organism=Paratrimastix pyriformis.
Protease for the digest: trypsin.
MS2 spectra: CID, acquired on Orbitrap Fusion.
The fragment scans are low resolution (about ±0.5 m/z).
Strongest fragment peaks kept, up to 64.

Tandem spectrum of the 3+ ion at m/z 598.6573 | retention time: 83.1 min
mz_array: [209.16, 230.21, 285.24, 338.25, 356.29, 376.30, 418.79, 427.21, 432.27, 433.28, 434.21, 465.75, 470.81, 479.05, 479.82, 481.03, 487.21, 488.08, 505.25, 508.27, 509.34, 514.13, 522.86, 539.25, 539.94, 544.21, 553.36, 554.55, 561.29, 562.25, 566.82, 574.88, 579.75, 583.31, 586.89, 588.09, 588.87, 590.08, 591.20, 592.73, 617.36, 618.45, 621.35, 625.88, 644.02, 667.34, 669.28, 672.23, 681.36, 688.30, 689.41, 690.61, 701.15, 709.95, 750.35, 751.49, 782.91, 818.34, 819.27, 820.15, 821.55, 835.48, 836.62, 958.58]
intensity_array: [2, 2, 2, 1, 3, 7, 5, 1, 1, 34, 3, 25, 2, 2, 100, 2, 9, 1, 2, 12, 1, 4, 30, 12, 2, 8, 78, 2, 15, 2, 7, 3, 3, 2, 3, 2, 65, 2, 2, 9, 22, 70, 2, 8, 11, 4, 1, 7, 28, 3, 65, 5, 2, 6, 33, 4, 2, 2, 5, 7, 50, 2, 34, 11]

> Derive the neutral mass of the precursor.
With 1.00728 as the proton mass, (m/z − 1.00728) × 3 = 1792.950 Da.

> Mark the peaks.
{"y1": 376.30, "y2": 433.28, "y3": 561.29, "y4": 618.45, "y5": 689.41, "y6": 836.62, "y6^2": 418.79, "y7^2": 487.21, "y8^2": 522.86, "y10^2": 644.02, "b2": 508.27, "b4": 750.35, "b5": 821.55, "b6": 958.58, "b6^2": 479.82, "b7^2": 553.36, "b8^2": 588.87, "b9^2": 617.36, "b10^2": 681.36, "b11^2": 709.95, "b6-H2O^2": 470.81, "precursor-H2O^3": 592.73, "y2 isotope": 434.21, "b2 isotope": 509.34, "y3 isotope": 562.25, "b4 isotope": 751.49}

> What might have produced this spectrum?
[+229.1629]-YDLEAHFAGQGK[+229.1629]
Est. probability: 0.99

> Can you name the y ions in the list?
y1, y2, y3, y4, y5, y6, y7, y8 and y10.